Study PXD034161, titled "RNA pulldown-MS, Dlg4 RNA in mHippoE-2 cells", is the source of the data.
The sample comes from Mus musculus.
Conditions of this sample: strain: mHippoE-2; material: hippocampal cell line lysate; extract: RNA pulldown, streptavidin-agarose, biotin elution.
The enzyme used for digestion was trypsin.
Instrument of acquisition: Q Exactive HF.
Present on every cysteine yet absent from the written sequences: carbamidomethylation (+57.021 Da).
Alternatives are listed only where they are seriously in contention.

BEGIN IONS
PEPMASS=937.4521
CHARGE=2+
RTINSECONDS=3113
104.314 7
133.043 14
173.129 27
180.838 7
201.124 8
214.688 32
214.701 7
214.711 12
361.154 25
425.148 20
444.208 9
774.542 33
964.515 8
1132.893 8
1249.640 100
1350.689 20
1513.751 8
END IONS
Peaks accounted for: 133.043: C(cam) immonium | 173.129: a2 | 201.124: b2 | 361.154: b3 | 425.148: CYT internal | 964.515: y9 | 1249.640: y12 | 1350.689: y13 | 1513.751: y14
Rank 1: TVCYTPTSSSISSNLTR - probable, 90%
Mods: only the fixed ones
Mass error: +0.5 ppm
Matched intensity: 67%
Backbone bonds with an ion: 5 of 16
Species: Mus musculus